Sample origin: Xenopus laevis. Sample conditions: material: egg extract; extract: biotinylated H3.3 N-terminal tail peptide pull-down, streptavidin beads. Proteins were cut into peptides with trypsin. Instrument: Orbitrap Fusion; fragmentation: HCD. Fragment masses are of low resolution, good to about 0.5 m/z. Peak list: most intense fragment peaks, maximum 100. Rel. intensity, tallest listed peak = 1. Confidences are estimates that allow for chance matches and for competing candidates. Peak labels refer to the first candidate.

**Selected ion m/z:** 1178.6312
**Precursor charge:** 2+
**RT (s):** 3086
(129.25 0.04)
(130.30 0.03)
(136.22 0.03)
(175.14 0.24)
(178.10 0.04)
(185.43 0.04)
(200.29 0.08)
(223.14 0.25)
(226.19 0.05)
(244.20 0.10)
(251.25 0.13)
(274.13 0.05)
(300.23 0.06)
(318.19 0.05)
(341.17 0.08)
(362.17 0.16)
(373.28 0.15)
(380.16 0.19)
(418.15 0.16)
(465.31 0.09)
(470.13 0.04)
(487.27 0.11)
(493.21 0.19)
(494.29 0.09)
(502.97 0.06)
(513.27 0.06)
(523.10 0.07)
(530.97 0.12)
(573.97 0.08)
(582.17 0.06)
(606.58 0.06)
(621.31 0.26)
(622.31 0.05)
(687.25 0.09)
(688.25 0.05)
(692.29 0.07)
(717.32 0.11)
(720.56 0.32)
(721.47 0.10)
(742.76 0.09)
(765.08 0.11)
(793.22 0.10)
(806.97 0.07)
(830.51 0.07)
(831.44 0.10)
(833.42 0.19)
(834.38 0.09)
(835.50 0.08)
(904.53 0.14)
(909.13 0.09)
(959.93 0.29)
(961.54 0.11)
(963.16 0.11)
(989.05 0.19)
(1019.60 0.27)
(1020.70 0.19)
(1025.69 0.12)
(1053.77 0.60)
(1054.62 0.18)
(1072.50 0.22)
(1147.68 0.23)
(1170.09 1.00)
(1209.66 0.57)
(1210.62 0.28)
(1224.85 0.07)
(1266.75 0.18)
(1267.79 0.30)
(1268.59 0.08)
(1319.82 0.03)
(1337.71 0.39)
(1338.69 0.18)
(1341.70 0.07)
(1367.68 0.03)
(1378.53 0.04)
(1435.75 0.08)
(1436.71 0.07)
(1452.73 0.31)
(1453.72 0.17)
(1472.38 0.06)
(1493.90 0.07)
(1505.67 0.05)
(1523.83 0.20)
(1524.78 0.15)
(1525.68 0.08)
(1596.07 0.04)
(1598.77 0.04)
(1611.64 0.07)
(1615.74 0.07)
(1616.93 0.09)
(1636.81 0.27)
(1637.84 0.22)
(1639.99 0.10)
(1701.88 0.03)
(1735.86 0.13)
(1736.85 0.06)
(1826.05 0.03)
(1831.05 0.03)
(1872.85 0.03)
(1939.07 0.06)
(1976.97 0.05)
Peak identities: {"175.14": "y(1)", "223.14": "a(2)", "251.25": "b(2)", "362.17": "b(3)-H2O", "380.16": "b(3)", "418.15": "y(3)", "465.31": "a(4)", "493.21": "b(4)", "494.29": "b(4) isotope", "513.27": "y(4)-H2O", "621.31": "b(5)", "622.31": "b(5) isotope", "717.32": "y(5)", "720.56": "b(6)", "721.47": "b(6) isotope", "830.51": "y(6)", "833.42": "b(7)", "834.38": "b(7) isotope", "904.53": "b(8)", "989.05": "y(17) 2+", "1019.60": "b(9)", "1020.70": "b(9) isotope", "1053.77": "y(18) 2+", "1072.50": "y(9)", "1147.68": "b(10)", "1170.09": "p-H2O 2+", "1209.66": "y(10)", "1210.62": "y(10) isotope", "1266.75": "b(11)-H2O", "1319.82": "y(11)-H2O", "1337.71": "y(11)", "1338.69": "y(11) isotope", "1341.70": "b(12)", "1435.75": "y(12)-NH3", "1436.71": "y(12)-NH3 isotope", "1452.73": "y(12)", "1453.72": "y(12) isotope", "1505.67": "y(13)-H2O", "1523.83": "y(13)", "1524.78": "y(13) isotope", "1636.81": "y(14)", "1637.84": "y(14) isotope", "1639.99": "b(15)", "1735.86": "y(15)", "1736.85": "y(15) isotope", "1826.05": "b(16)", "1939.07": "b(17)", "1976.97": "y(17)"}
Plausible peptides:
1. HIEIQVLADKHGNALWLNER (prob. 99%)
PTMs: none
Elemental formula: C105H166N32O30
Mass error: +1.3 ppm
Explained intensity: 69%
Bond coverage: 16 of 19
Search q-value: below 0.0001
Protein's organism: Xenopus laevis
Precursor neutral mass: 2355.248 Da